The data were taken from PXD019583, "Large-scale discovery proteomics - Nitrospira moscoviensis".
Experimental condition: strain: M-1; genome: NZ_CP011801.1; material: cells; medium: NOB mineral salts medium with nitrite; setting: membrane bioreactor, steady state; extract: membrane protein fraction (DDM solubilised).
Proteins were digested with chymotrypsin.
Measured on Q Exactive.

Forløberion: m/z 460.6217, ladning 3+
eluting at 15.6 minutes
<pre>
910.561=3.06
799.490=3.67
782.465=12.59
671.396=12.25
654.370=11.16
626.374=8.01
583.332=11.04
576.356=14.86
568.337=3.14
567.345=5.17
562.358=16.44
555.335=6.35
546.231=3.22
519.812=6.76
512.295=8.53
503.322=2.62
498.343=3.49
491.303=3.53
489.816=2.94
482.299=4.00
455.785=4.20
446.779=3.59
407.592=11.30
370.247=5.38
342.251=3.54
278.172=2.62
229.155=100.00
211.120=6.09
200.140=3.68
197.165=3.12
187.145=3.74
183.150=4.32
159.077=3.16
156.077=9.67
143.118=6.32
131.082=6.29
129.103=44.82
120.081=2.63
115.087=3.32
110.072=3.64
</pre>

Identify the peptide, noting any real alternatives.
ARGIGGAAKKAGIPL
Estimated confidence: confident, 99%
Not ruled out: -

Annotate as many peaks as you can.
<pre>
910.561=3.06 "b10"
799.490=3.67 "n/a"
782.465=12.59 "b9"
671.396=12.25 "n/a"
654.370=11.16 "b8"
626.374=8.01 "a8"
583.332=11.04 "b7"
576.356=14.86 "b13 2+"
568.337=3.14 "n/a"
567.345=5.17 "b13-H2O 2+"
562.358=16.44 "n/a"
555.335=6.35 "a7"
546.231=3.22 "n/a"
519.812=6.76 "b12 2+"
512.295=8.53 "b6"
503.322=2.62 "n/a"
498.343=3.49 "n/a"
491.303=3.53 "b11 2+"
489.816=2.94 "n/a"
482.299=4.00 "b11-H2O 2+"
455.785=4.20 "b10 2+"
446.779=3.59 "b10-H2O 2+"
407.592=11.30 "n/a"
370.247=5.38 "int KAGI"
342.251=3.54 "n/a"
278.172=2.62 "n/a"
229.155=100.00 "y2"
211.120=6.09 "b2-NH3"
200.140=3.68 "int AK"
197.165=3.12 "n/a"
187.145=3.74 "n/a"
183.150=4.32 "n/a"
159.077=3.16 "n/a"
156.077=9.67 "n/a"
143.118=6.32 "n/a"
131.082=6.29 "n/a"
129.103=44.82 "n/a"
120.081=2.63 "n/a"
115.087=3.32 "n/a"
110.072=3.64 "n/a"
</pre>

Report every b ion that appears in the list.
b6, b7, b8, b9, b10, b11, b12 and b13.

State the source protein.
Glutamate-1-semialdehyde 2,1-aminomutase (hemL, A0A0K2GJ57), residues 334 to 348.